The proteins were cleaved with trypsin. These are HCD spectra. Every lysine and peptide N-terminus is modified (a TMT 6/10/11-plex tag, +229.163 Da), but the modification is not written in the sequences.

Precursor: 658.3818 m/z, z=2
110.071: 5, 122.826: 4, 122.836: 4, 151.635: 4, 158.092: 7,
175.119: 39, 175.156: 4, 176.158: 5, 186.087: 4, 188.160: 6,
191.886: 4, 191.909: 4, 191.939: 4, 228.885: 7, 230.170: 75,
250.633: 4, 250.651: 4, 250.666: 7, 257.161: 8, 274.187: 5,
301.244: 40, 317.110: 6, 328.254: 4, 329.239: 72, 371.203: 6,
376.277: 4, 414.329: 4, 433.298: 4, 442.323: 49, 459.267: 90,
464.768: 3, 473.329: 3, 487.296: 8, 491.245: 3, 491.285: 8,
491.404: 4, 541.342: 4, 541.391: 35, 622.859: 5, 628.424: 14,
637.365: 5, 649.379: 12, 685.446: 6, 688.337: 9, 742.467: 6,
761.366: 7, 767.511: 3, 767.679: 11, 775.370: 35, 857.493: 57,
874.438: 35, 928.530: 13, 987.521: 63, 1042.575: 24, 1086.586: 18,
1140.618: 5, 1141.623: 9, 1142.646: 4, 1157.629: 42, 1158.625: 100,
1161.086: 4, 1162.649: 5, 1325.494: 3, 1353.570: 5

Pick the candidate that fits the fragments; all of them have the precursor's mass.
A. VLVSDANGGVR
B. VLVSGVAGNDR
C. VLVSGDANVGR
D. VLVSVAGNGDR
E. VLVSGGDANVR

E, namely VLVSGGDANVR.

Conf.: near certain, 99%
Fragment assignments: y1 = 175.12; y2 = 274.19; y4 = 459.27; y7 = 688.34; y8 = 775.37; y9 = 874.44; y10 = 987.52; b1 = 329.24; b2 = 442.32; b3 = 541.39; b4 = 628.42; b5 = 685.45; b6 = 742.47; b7 = 857.49; b8 = 928.53; b9 = 1042.58; y1-NH3 = 158.09; y2-NH3 = 257.16; y3-NH3 = 371.20; a1 = 301.24; a2 = 414.33; precursor-H2O²⁺ = 649.38; internal-AN = 186.09; internal-SGGD = 317.11; tag ion = 230.17